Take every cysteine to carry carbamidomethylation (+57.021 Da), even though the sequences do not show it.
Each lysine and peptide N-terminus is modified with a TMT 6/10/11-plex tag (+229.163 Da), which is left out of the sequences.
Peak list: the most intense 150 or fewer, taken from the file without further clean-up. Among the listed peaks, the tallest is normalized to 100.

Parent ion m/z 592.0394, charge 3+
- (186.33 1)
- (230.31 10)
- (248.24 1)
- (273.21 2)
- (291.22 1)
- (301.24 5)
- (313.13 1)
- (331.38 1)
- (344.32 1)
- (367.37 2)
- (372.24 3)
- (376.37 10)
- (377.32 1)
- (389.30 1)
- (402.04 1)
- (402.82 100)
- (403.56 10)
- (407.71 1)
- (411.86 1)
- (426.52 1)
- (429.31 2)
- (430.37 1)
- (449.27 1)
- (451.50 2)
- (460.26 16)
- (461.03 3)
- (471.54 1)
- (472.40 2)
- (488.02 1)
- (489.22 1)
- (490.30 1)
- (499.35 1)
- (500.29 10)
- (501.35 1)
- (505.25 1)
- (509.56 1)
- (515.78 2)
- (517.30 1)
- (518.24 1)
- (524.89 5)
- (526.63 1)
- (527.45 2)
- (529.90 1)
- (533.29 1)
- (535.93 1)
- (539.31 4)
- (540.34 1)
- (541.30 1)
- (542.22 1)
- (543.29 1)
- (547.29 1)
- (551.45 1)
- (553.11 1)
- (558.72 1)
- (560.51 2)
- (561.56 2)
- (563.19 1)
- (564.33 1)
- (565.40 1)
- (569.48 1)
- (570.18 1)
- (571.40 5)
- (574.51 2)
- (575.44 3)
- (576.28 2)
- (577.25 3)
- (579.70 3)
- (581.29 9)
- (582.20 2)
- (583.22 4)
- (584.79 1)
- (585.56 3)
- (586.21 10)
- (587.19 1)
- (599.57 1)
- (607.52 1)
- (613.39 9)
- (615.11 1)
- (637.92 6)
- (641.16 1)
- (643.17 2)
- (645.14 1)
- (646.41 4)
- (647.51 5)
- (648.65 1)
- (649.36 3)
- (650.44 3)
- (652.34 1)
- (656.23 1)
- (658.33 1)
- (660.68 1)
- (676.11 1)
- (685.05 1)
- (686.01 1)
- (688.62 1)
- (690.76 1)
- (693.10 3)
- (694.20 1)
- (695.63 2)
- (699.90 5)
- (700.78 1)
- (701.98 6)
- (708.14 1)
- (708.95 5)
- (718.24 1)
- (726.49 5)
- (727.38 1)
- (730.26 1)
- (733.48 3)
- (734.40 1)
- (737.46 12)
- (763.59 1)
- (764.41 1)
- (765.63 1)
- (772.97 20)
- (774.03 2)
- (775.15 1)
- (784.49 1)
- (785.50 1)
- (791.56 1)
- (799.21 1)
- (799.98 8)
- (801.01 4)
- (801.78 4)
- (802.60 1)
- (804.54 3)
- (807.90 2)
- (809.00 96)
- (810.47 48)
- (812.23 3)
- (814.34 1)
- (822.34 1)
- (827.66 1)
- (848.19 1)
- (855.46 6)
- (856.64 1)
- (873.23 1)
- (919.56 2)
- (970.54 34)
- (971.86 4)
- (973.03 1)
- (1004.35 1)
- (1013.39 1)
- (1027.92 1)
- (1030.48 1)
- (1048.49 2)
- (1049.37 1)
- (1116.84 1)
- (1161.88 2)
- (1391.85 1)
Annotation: y1 (376.37), y2 (733.48), y2^2 (367.37), y3 (804.54), y3^2 (402.82), y4^2 (460.26), y5^2 (524.89), y6^2 (581.29), y7^2 (637.92), y8^2 (701.98), y9^2 (737.46), b1 (301.24), b2 (372.24), b3 (500.29), b4 (613.39), b5 (726.49), b6 (855.46), b7 (970.54), b9^2 (699.90), y8-H2O^2 (693.10), prec-H2O^3 (586.21), y1 M+1 (377.32), b3 M+1 (501.35), b5 M+1 (727.38), y2 M+1 (734.40), b6 M+1 (856.64)
Possible peptides:
- AAQIIEDAKK	secure
Bond coverage: 9 of 9
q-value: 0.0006
Measured neutral mass: 1773.096 Da
Residues whose order the peaks leave open: none

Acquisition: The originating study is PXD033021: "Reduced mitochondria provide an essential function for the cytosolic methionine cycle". The biological source of the sample is Paratrimastix pyriformis. Experimental condition: material: cells; tmt channels: differential centrifugation subcellular fractions (LOPIT). Enzyme: trypsin. The peptide ions were fragmented by CID; the mass spectrometer was Orbitrap Fusion. The fragment scans are low resolution (about ±0.5 m/z).